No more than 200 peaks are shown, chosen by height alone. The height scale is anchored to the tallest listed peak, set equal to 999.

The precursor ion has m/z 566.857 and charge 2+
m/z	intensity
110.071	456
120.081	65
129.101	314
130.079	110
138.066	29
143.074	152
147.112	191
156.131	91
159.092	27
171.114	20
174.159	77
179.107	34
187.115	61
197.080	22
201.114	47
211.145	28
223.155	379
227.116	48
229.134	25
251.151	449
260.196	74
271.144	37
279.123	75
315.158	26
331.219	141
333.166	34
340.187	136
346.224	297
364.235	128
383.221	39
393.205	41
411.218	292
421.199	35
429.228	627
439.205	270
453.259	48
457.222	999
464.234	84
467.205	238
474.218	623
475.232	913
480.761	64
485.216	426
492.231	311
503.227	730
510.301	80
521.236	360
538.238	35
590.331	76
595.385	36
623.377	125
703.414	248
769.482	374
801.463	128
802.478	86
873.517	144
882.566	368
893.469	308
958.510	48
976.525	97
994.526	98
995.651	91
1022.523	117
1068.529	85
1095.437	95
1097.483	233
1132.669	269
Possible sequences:
1. HLLPELVALK | very strong
Chemical formula: C54H93N13O13 | Intensity explained: 31% | Bond coverage: 8 of 9 | Precursor neutral mass: 1131.699 Da
Annotated peaks: 110.07 imm H, 129.10 y1-H2O, 147.11 y1, 223.16 a2, 251.15 b2, 260.20 y2, 340.19 LPE internal, 346.22 b3-H2O, 364.24 b3, 590.33 b5, 623.38 PELVAL internal, 703.41 b6, 769.48 y7, 802.48 b7, 873.52 b8, 882.57 y8, 995.65 y9

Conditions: The proteins had been digested by trypsin.